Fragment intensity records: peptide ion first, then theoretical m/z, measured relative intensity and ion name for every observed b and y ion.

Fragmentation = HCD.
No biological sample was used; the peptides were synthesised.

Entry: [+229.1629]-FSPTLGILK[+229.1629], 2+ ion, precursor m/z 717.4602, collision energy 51
  mz:376.276 int:48 y1
  mz:377.239 int:100 b1
  mz:464.271 int:69 b2
  mz:489.360 int:35 y2
  mz:561.323 int:4 b3
  mz:602.444 int:6 y3
  mz:659.465 int:15 y4
  mz:662.371 int:28 b4
  mz:772.549 int:5 y5
  mz:775.455 int:13 b5
  mz:832.477 int:20 b6
  mz:970.650 int:3 y7

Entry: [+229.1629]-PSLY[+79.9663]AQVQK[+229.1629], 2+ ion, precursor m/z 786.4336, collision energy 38
  mz:327.223 int:5 b1
  mz:376.276 int:100 y1
  mz:414.255 int:54 b2
  mz:504.334 int:71 y2
  mz:527.339 int:47 b3
  mz:603.403 int:40 y3
  mz:731.461 int:25 y4
  mz:770.369 int:32 b4
  mz:802.498 int:33 y5
  mz:841.406 int:20 b5
  mz:969.464 int:33 b6
  mz:1045.528 int:13 y6
  mz:1068.533 int:21 b7
  mz:1158.612 int:8 y7
  mz:1196.591 int:13 b8

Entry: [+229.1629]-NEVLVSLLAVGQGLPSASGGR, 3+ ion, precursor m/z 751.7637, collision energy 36
  mz:175.119 int:13 y1
  mz:289.162 int:5 y3
  mz:316.162 int:4 y7++
  mz:376.194 int:5 y4
  mz:473.256 int:6 b2
  mz:534.263 int:5 y6
  mz:572.324 int:25 b3
  mz:631.316 int:100 y7
  mz:685.408 int:46 b4
  mz:744.400 int:16 y8
  mz:784.477 int:33 b5
  mz:801.421 int:52 y9
  mz:871.509 int:45 b6
  mz:929.480 int:26 y10
  mz:984.593 int:49 b7
  mz:986.501 int:92 y11
  mz:1085.570 int:28 y12
  mz:1097.677 int:18 b8
  mz:1156.607 int:24 y13
  mz:1168.714 int:19 b9

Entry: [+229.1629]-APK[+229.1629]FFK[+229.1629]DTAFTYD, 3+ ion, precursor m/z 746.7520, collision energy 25
  mz:297.108 int:50 y2
  mz:301.207 int:57 b1
  mz:378.263 int:14 b3++
  mz:398.156 int:14 y3
  mz:451.797 int:14 b4++
  mz:525.331 int:7 b5++
  mz:545.224 int:7 y4
  mz:703.960 int:11 b6++
  mz:717.309 int:21 y6
  mz:761.473 int:100 b7++
  mz:811.997 int:7 b8++
  mz:847.516 int:29 b9++
  mz:921.050 int:25 b10++
  mz:969.524 int:54 y12++
  mz:971.574 int:36 b11++

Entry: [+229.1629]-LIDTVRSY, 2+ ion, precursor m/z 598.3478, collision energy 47
  mz:182.081 int:12 y1
  mz:269.113 int:7 y2
  mz:343.254 int:41 b1
  mz:425.214 int:6 y3
  mz:456.338 int:21 b2
  mz:464.295 int:3 b6++
  mz:507.811 int:1 b7++
  mz:524.283 int:4 y4
  mz:571.365 int:100 b3
  mz:625.330 int:35 y5
  mz:672.413 int:38 b4
  mz:740.357 int:7 y6
  mz:771.481 int:7 b5
  mz:853.441 int:7 y7

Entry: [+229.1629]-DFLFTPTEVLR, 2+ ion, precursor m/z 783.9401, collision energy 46
  mz:175.119 int:69 y1
  mz:288.203 int:10 y2
  mz:345.197 int:100 b1
  mz:387.271 int:17 y3
  mz:408.235 int:2 y7++
  mz:492.266 int:57 b2
  mz:516.314 int:4 y4
  mz:605.350 int:50 b3
  mz:617.362 int:1 y5
  mz:714.414 int:9 y6
  mz:752.418 int:27 b4
  mz:815.462 int:2 y7
  mz:853.466 int:12 b5
  mz:962.531 int:3 y8
  mz:1075.615 int:2 y9
  mz:1222.683 int:5 y10

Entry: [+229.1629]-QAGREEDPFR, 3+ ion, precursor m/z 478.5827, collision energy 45
  mz:120.081 int:20 Imm-F
  mz:175.119 int:78 y1
  mz:210.124 int:2 y3++
  mz:321.698 int:9 b4++
  mz:322.187 int:10 y2
  mz:358.229 int:30 b1
  mz:386.219 int:5 b5++
  mz:419.240 int:100 y3
  mz:429.266 int:17 b2
  mz:450.740 int:16 b6++
  mz:486.287 int:17 b3
  mz:508.254 int:35 b7++
  mz:534.267 int:3 y4
  mz:556.780 int:1 b8++
  mz:663.310 int:2 y5
  mz:792.352 int:2 y6